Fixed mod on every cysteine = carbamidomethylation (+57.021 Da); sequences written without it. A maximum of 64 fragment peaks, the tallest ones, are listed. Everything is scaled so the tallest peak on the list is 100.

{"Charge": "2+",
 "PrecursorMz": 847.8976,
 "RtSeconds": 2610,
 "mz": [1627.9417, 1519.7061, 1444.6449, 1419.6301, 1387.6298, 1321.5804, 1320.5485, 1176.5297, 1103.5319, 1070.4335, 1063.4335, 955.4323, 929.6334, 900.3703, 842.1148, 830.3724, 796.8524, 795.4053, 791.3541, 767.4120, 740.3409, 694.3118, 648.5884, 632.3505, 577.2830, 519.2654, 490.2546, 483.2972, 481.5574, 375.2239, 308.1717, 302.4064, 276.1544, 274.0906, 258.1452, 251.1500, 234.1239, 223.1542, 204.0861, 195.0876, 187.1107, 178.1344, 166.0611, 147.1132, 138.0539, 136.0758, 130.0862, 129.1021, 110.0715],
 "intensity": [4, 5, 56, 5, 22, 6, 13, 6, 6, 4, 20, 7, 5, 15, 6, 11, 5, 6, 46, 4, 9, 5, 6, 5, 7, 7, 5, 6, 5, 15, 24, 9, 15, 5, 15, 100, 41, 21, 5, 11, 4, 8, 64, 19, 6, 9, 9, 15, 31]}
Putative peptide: IHGPNLYCYSDVEK, 99%
Modified residues: only the fixed ones
Precursor error: +2.1 ppm
Share of listed intensity explained: 71%
Protein: Hemopexin (HPX, P02790)
Protein positions: 428-441
Ion assignments: y1 (147.1132), y2 (276.1544), y3 (375.2239), y4 (490.2546), y5 (577.2830), y6 (740.3409), y7 (900.3703), y8 (1063.4335), y9 (1176.5297), y11 (1387.6298), y11^2 (694.3118), y12 (1444.6449), y13^2 (791.3541), b2 (251.1500), b3 (308.1717), b5 (519.2654), b6 (632.3505), b7 (795.4053), b8 (955.4323), b11 (1320.5485), b12 (1419.6301), y1-H2O (129.1021), y1-NH3 (130.0862), y2-H2O (258.1452), a2 (223.1542), internal HG (195.0876), imm. H (110.0715), imm. Y (136.0758)

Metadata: The origin of the sample is Homo sapiens. Recorded for this sample: material: synovial fluid; clinical group: knee osteoarthritis. Digestion was done with trypsin. Mass spectrometer: Q Exactive HF-X. Fragmentation method: HCD.